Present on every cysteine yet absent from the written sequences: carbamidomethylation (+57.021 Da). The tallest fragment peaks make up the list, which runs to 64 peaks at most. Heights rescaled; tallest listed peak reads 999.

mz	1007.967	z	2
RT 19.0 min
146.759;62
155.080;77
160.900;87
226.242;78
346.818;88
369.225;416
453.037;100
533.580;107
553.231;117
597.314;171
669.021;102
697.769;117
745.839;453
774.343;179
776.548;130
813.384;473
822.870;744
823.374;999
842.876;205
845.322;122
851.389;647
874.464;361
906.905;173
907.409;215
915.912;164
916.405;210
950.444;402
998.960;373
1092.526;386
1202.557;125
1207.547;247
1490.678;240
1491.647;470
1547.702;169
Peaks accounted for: y3 = 369.225; internal PGPGED = 553.231; y5 = 597.314; y14++ = 745.839; y15++ = 774.343; y7 = 813.384; y16++ = 822.870; y16++ 13C = 823.374; y17-NH3++ = 842.876; y17++ = 851.389; y18-H2O++ = 906.905; y18-NH3++ = 907.409; y18++ = 915.912; y8 = 950.444; precursor-H2O++ = 998.960; y10 = 1092.526; b13 = 1202.557; y11 = 1207.547; y14 = 1490.678; y15 = 1547.702
Peptide call: ALEGPGPGEDAAHSENNPPR
ID confidence: very high
PTMs: none | Backbone bonds with an ion: 11 of 19 | Precursor neutral mass: 2013.919 Da

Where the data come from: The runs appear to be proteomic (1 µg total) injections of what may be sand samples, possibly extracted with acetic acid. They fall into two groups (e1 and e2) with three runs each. Enzyme used for proteolysis: trypsin. Frag. method: HCD.